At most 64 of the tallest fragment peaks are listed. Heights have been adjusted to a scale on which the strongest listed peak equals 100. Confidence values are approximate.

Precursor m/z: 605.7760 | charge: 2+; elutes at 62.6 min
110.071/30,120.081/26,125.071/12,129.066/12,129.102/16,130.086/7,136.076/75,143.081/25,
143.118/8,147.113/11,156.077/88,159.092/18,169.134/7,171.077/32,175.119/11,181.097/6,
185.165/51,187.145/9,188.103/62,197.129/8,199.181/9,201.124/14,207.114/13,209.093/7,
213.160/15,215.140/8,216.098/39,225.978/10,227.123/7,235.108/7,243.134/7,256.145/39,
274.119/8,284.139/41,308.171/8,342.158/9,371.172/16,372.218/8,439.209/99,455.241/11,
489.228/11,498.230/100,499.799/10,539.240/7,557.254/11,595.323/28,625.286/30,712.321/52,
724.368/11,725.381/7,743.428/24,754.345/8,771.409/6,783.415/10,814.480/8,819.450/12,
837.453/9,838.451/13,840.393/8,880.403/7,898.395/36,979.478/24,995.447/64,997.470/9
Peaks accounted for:
156.077 y1+ +H
342.158 y2+ +W
439.209 y3+ +P
625.286 y4+ +W
712.321 y5+ +S
898.395 y6+ +W
995.447 y7+ +P
498.230 y7++
216.098 b2+ +NT
489.228 y7-H2O++
188.103 a2+
256.145 internal-PW-CO
274.119 internal-WS
284.139 internal-PW
371.172 internal-PWS
557.254 internal-PWSW
110.071 imm(H)
159.092 imm(W)
Leading candidate: NTPWSWPWH (confident)
Elemental formula: C60H71N15O13
Explained intensity: 54%
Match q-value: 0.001
Protein match: ATP synthase complex subunit 8 (ATP8, C7S7B0)
Protein positions: 47-55
Protein's organism: Scophthalmus maximus
Precursor neutral mass: 1209.537 Da

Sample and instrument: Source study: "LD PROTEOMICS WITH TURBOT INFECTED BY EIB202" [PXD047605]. Sample source (organism): Scophthalmus maximus. Sample conditions: material: liver lipid droplets; time: 48 hours post-injection; treatment: PBS injection (control). For digestion, trypsin was used. Peptides were fragmented with HCD and the spectra were recorded on Q Exactive HF.